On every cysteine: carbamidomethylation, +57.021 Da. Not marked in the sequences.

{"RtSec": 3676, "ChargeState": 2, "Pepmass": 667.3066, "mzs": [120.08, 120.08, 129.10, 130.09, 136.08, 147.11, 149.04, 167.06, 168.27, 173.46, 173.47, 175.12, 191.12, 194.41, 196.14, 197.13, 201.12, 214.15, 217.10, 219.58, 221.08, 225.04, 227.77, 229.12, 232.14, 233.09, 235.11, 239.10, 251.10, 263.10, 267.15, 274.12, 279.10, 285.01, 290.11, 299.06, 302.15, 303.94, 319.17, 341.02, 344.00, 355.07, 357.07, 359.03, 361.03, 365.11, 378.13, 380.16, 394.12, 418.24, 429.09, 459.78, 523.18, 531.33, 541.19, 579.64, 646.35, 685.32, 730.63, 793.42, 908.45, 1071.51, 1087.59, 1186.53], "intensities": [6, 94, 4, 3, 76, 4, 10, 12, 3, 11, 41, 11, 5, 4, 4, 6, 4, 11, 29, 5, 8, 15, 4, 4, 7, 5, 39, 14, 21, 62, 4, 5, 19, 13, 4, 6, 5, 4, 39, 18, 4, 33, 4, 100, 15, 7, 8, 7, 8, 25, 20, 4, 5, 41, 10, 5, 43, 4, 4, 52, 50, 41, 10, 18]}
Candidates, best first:
- FDYDFDLVSGR (0.99)
Mods: none | Formula: C61H84N14O20 | Precursor error: +0.0 ppm | Order not shown by the fragments: none
Peak labels: 175.12 is y1 +R | 232.14 is y2 +G | 319.17 is y3 +S | 418.24 is y4 +V | 531.33 is y5 +L | 646.35 is y6 +D | 793.42 is y7 +F | 908.45 is y8 +D | 1071.51 is y9 +Y | 1186.53 is y10 +D | 263.10 is b2 +FD | 541.19 is b4 +YD | 302.15 is y3-NH3 | 523.18 is b4-H2O | 235.11 is a2 | 201.12 is internal DL-CO | 229.12 is internal DL | 251.10 is internal DY-CO | 279.10 is internal DY | 378.13 is internal DFD | 394.12 is internal DYD | 120.08 is F immonium | 136.08 is Y immonium

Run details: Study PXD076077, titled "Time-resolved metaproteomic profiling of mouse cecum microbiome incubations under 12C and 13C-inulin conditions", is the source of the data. The protease here was trypsin. Precursors were fragmented using HCD; instrument: Orbitrap Fusion.